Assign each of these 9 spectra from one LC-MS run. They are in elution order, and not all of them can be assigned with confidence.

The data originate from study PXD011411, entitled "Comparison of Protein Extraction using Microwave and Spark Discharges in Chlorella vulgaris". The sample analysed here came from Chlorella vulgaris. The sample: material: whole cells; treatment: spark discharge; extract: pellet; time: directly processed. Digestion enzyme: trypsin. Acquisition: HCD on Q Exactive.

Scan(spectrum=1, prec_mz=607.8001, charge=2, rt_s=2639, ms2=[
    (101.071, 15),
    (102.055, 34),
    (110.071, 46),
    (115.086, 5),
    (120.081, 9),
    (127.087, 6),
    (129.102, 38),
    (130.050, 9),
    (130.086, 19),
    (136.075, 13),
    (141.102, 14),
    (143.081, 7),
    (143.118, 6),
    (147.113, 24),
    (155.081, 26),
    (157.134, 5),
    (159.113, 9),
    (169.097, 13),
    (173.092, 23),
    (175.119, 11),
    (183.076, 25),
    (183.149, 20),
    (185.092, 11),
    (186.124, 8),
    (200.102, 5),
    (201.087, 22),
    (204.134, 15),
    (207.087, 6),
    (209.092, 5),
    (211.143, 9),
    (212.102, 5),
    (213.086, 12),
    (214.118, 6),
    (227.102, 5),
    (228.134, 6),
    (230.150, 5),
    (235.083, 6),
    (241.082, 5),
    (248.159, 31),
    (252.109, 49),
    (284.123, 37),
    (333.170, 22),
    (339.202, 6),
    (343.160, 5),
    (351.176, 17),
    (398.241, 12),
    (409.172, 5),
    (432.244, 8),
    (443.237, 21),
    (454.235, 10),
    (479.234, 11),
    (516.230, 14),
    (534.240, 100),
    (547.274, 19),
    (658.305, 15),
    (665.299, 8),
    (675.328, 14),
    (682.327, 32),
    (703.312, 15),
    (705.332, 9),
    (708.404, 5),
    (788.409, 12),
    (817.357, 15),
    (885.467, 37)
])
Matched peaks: y1 +K (147.113), y3 +VE[+57.0215] (432.244), y4 +D (547.274), y5 +Q (675.328), y6 +L (788.409), y7 +P (885.467), y7(2+) (443.237), b2 +EA (201.087), y1-H2O (129.102), y1-NH3 (130.086), y5-NH3 (658.305), b2-H2O (183.076), b4-H2O (409.172), a1 (102.055), a2 (173.092), internal-PLQ (339.202), internal-QDV (343.160), immonium Q (101.071)
Peptide candidates:
* EAEPLQDVE[+57.0215]K: 75%
Observed mass: 1213.586 Da

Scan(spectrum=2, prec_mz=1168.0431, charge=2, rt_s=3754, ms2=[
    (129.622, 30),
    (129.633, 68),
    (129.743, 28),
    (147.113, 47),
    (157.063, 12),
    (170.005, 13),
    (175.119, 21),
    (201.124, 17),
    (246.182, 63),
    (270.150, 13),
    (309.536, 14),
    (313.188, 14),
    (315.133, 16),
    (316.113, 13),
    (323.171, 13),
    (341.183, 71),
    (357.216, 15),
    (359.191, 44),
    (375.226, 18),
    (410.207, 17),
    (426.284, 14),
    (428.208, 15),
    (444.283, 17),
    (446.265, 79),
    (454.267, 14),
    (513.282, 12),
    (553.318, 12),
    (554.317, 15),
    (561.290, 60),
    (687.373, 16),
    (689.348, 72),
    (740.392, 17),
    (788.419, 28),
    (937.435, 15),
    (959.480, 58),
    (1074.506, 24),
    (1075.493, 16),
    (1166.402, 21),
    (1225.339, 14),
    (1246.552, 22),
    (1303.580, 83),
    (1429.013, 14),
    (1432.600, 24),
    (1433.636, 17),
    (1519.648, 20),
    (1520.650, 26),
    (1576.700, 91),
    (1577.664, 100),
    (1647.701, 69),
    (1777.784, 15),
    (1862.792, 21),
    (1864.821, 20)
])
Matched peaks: y1 +K (147.113), y2 +V (246.182), y3 +E (375.226), y4 +A (446.265), y5 +D (561.290), y6 +Q (689.348), y7 +V (788.419), y9 +GN (959.480), y10 +D (1074.506), y12 +GD (1246.552), y13 +G (1303.580), y15 +SE (1519.648), y16 +G (1576.700), y17 +A (1647.701), y19 +SQ (1862.792), b4 (359.191), b7 +LSQ (687.373), b16 (1432.600), y3-H2O (357.216), b4-H2O (341.183), b5-H2O (454.267), b8-H2O (740.392), internal-SL (201.124), internal-QDA (315.133), internal-DAE (316.113), y15+i (1520.650)
Peptide candidates:
* IGTSLSQAGSEGGDDGNVQDAEVK as its M+1 isotope: 99%
Formula: C93H152N28O42
Share of listed intensity explained: 65%
Taxon: Chlorella vulgaris
Observed mass: 2334.072 Da (M+1 peak)

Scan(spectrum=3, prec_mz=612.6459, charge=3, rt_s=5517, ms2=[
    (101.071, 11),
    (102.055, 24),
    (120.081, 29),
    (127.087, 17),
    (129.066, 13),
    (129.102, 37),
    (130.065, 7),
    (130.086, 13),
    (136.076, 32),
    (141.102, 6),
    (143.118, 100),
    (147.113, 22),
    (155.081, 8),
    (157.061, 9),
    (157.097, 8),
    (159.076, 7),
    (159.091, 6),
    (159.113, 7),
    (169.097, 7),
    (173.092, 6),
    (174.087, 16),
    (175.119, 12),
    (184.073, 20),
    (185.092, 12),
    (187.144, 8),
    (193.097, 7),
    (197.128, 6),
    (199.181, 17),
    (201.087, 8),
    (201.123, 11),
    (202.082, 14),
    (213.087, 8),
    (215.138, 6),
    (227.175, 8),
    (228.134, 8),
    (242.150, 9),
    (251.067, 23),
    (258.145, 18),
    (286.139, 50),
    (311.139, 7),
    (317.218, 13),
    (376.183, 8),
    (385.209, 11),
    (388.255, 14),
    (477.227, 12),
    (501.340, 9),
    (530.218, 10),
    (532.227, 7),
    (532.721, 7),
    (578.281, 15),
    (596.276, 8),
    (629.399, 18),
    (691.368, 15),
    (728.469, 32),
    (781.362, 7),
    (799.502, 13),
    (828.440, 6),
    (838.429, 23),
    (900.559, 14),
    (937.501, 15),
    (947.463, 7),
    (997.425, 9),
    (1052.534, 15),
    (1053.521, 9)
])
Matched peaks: y1 +K (147.113), y3 +GL (317.218), y3(2+) (159.113), y4 +A (388.255), y5 +I (501.340), y6 +Q (629.399), y7 +V (728.469), y8 +A (799.502), y9 +T (900.559), b2 +NS (202.082), y1-H2O (129.102), y1-NH3 (130.086), b2-H2O (184.073), a2 (174.087), internal-IAG (242.150), internal-TGV (258.145), internal-GVE (286.139), immonium Q (101.071), immonium E (102.055)
Peptide candidates:
* NSTGVEAEM[+15.9949]TAVQIAGLK as its M+1 isotope: 99%
Formula: C76H131N21O29S
Share of listed intensity explained: 38%
Taxon: Chlorella vulgaris
Observed mass: 1834.916 Da (M+1 peak)

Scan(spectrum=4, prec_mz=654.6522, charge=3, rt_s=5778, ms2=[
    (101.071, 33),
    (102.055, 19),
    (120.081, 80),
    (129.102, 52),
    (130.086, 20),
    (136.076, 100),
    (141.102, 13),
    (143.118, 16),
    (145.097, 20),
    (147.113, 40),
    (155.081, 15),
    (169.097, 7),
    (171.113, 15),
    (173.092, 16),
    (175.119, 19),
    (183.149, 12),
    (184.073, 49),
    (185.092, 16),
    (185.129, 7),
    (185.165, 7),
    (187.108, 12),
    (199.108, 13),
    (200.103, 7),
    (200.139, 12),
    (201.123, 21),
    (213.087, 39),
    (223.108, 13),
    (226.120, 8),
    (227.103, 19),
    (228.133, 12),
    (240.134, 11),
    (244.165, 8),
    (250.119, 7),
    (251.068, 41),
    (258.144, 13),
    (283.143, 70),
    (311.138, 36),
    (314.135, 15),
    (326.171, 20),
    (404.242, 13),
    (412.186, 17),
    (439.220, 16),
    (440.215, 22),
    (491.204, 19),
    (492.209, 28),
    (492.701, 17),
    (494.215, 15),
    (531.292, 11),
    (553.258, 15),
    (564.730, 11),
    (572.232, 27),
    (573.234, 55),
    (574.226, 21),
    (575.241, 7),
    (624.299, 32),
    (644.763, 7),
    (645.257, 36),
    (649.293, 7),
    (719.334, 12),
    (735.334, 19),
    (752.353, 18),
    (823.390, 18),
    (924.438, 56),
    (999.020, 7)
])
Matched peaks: y1 +K (147.113), y3 +YE (439.220), y4 +N (553.258), y5 +A (624.299), y6 +Q (752.353), y7 +A (823.390), y8 +T (924.438), b2 +YF (311.138), b3 +T (412.186), y1-H2O (129.102), y1-NH3 (130.086), y2-H2O (258.144), y6-NH3 (735.334), b6-H2O (719.334), a2 (283.143), internal-TPD (314.135), internal-PDL (326.171), internal-PDLN (440.215), immonium Q (101.071), immonium E (102.055), immonium F (120.081), immonium Y (136.076)
Peptide candidates:
* YFTPDLNSVTAQANYEK as its M+1 isotope: 98%
Formula: C88H129N21O30
Share of listed intensity explained: 50%
Taxon: Chlorella vulgaris
Observed mass: 1960.935 Da (M+1 peak)

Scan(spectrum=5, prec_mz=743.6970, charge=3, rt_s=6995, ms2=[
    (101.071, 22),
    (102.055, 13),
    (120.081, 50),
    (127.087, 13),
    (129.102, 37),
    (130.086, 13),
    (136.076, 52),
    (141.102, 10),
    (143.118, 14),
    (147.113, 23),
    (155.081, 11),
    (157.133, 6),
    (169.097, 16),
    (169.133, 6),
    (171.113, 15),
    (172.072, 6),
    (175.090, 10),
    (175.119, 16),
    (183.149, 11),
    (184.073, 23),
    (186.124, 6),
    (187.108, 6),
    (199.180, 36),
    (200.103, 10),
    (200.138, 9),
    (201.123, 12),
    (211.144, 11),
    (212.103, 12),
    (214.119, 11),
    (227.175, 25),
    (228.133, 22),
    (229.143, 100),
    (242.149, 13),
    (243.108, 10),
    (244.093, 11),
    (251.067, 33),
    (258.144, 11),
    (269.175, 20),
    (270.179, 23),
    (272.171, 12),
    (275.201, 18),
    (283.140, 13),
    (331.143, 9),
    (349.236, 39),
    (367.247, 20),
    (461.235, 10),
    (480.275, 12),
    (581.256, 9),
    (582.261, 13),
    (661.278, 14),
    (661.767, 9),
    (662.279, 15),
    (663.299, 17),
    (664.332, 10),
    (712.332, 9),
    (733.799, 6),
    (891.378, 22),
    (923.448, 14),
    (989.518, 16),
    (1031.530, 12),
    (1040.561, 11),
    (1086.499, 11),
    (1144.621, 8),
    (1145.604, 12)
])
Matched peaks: y1 +K (147.113), y6 (664.332), y9 +STA (923.448), b3 +AMQ (331.143), y1-H2O (129.102), y1-NH3 (130.086), y2-H2O (258.144), a2 (175.090), immonium Q (101.071), immonium E (102.055), immonium Y (136.076)
Peptide candidates:
* AMQAAALAGDVAAYSTAAM[+15.9949]GLEK as its M+2 isotope: 60%
Observed mass: 2228.069 Da (M+2 peak)

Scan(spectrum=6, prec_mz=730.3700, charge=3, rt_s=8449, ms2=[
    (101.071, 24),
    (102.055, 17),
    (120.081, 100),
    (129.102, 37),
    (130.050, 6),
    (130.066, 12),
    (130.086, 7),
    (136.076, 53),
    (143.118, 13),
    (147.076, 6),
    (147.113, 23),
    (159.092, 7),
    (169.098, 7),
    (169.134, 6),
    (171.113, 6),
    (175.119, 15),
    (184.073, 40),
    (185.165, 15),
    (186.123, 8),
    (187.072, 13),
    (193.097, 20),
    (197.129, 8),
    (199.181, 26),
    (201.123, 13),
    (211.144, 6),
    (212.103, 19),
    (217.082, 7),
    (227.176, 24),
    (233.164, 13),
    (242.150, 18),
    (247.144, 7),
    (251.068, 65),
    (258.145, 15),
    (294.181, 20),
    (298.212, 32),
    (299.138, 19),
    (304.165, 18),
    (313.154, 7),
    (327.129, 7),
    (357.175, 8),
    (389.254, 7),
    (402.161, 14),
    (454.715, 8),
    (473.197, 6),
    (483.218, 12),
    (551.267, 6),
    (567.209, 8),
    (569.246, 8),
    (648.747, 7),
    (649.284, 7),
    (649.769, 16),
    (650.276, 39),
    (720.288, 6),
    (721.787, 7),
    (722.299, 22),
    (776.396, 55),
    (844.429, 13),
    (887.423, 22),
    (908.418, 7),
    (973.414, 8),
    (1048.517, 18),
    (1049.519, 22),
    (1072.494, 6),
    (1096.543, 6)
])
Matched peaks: y1 +K (147.113), y2 +F (294.181), y7 (776.396), b3 +AGL (242.150), b4 +D (357.175), b10 (973.414), b11 +V (1072.494), y1-H2O (129.102), y1-NH3 (130.086), y8-NH3 (887.423), a2 (101.071), internal-PNVGD (483.218), immonium E (102.055), immonium F (120.081)
Peptide candidates:
* AGLDLEGMEGVVLQPNVGDFK as its M+1 isotope: 90%
Formula: C96H154N24O32S
Share of listed intensity explained: 33%
Taxon: Chlorella vulgaris
Observed mass: 2188.088 Da (M+1 peak)

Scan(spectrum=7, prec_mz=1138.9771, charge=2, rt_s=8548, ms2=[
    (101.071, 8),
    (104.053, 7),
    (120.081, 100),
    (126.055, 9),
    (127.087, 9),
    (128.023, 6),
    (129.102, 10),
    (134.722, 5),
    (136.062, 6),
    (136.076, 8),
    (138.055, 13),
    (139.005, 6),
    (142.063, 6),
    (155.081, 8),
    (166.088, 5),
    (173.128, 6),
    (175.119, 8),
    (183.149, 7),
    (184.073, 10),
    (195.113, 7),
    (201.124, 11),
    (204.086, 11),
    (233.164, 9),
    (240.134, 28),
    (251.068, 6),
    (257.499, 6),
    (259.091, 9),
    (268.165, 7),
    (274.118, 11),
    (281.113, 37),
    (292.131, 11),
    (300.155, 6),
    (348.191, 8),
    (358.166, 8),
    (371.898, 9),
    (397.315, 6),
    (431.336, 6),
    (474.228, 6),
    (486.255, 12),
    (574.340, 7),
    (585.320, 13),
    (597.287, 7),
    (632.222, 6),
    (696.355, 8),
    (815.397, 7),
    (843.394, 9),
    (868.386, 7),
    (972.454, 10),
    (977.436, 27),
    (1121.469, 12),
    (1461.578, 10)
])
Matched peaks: y2 +FD (281.113), b4 (486.255), b5 +V (585.320), b7 +EE (843.394), b8 +E (972.454), b2-H2O (240.134), b6-H2O (696.355), internal-GFS-H2O (274.118), internal-GFS (292.131), internal-FSL (348.191), immonium M (104.053), immonium F (120.081)
Peptide candidates:
* KEEVVEEEEDEDMGFSLFD as its M+1 isotope: 90%
Formula: C97H142N20O41S
Share of listed intensity explained: 44%
Observed mass: 2275.940 Da (M+1 peak)

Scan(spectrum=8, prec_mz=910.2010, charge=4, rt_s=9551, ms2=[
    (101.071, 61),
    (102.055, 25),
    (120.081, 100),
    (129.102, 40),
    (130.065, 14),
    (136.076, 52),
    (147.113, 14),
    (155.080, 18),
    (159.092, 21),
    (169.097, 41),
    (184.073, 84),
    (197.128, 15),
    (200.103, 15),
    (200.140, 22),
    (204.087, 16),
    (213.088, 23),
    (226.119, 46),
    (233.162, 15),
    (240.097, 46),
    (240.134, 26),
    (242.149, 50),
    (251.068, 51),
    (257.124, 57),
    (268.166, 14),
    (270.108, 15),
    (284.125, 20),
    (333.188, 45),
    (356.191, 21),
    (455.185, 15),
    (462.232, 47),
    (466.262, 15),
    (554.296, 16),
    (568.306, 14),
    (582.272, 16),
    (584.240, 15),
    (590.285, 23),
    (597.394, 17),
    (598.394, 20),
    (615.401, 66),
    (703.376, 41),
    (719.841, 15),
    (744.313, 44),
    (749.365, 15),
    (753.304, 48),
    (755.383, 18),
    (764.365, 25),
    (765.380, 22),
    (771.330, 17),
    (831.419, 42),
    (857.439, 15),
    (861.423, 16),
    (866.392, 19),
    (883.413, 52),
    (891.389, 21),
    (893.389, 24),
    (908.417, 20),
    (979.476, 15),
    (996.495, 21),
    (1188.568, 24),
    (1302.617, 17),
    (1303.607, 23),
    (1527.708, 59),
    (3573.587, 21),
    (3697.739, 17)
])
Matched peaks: y3 +ASR (333.188), y4 +E (462.232), y5 +Q (590.285), y6 +L (703.376), y7 +Q (831.419), y10 +DEL (1188.568), y11 +N (1302.617), y13(2+) +PQ (764.365), b2 +QP (226.119), b8 (883.413), b9 +L (996.495), b7-NH3 (753.304), b8-NH3 (866.392), b9-NH3 (979.476), a1 (101.071), internal-QQV (356.191), internal-PQND (455.185), immonium E (102.055)
Peptide candidates:
* QPAESQELLQQVQQLIEM[+15.9949]PQNDELQLQEASR as its M+1 isotope: 85%
Formula: C152H250N44O57S
Share of listed intensity explained: 31%
Taxon: Chlorella vulgaris
Observed mass: 3636.775 Da (M+1 peak)

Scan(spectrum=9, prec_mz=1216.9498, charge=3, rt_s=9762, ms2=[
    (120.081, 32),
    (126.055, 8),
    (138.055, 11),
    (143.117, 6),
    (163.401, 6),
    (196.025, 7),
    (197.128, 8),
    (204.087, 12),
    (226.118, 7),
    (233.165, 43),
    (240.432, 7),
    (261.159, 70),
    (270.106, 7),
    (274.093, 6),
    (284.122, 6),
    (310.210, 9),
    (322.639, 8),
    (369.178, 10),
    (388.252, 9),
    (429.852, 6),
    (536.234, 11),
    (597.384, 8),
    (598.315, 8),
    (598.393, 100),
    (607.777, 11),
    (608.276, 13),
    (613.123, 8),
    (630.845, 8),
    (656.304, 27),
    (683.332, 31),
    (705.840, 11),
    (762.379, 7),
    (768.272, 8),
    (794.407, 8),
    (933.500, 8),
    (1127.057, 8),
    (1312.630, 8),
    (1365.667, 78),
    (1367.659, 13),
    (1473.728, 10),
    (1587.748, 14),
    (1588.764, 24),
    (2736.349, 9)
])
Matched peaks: y4 (388.252), y6 +PL (598.393), y9 +GYD (933.500), y13 (1365.667), y13(2+) (683.332), b2 +LF (261.159), b13 (1473.728), b14 +N[+0.9840] (1588.764), a2 (233.165), internal-PV (197.128), internal-PGD (270.106), internal-PVL (310.210), immonium F (120.081)
Peptide candidates:
* LFLPGGLM[+15.9949]DRDEIN[+0.9840]PVLNGTLPGDYGYDPLGLAK as its M+1 isotope: 50%
Observed mass: 3647.828 Da (M+1 peak)